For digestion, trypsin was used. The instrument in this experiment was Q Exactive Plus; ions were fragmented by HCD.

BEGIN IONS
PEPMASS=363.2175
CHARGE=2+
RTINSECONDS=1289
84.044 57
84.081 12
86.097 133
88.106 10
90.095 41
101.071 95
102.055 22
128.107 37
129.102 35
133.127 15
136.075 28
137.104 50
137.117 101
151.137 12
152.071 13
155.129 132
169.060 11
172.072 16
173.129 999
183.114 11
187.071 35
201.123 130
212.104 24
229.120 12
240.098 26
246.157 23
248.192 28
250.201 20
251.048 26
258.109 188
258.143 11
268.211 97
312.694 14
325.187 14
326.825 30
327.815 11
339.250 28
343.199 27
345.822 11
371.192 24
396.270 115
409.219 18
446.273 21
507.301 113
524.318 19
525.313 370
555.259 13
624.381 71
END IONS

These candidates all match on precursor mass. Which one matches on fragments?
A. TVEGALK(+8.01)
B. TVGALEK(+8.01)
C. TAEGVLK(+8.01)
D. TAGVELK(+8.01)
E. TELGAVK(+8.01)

It's A: TVEGALK(+8.01).

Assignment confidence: 99%
Fragment matches:
mz,ion
84.044,immonium E-H2O
86.097,immonium L/I
102.055,immonium E
137.117,y1-H2O
155.129,y1
169.060,internal EG-H2O
173.129,a2
183.114,b2-H2O
187.071,internal EG
201.123,b2
229.120,internal VE
240.098,internal EGA-H2O
250.201,y2-H2O
258.109,internal EGA
268.211,y2
312.694,y6^2
339.250,y3
371.192,internal EGAL
396.270,y4
507.301,y5-H2O
525.313,y5
624.381,y6